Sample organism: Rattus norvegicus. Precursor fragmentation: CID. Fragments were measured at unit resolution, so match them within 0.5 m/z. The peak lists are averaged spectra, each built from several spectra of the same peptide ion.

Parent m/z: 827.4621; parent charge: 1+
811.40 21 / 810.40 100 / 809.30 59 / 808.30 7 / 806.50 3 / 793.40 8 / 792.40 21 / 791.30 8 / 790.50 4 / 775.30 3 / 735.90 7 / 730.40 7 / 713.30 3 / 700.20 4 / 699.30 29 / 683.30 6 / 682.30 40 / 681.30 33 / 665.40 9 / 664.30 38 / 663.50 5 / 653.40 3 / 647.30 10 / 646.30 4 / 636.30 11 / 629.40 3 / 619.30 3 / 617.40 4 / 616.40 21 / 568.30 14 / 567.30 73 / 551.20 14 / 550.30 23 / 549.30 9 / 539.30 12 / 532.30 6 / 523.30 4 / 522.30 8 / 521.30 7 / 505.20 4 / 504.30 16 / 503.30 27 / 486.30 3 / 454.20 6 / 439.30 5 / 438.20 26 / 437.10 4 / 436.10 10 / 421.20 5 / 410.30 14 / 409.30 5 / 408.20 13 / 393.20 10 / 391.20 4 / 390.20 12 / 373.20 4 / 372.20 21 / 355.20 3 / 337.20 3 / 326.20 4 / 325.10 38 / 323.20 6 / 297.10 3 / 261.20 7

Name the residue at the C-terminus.
K, lysine.

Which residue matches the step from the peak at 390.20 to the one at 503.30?
gap=113.10; residue=leucine or isoleucine (L/I); residue mass=113.08

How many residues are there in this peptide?
7 residues in total.

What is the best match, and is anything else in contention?
* PNILENK [99%]

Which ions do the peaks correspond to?
325.10 = b3 | 372.20 = y3-H2O | 373.20 = y3-H2O 13C | 390.20 = y3 | 391.20 = y3 13C | 410.30 = a4 | 438.20 = b4 | 439.30 = b4 13C | 503.30 = y4 | 539.30 = a5 | 549.30 = b5-H2O | 567.30 = b5 | 568.30 = b5 13C | 616.40 = y5 | 617.40 = y5 13C | 664.30 = b6-NH3 | 665.40 = b6-NH3 13C | 681.30 = b6 | 809.30 = precursor-H2O | 810.40 = precursor-NH3

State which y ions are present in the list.
y3, y4 and y5.

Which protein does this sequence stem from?
Alpha-enolase (Eno1, P04764), residues 215 to 221.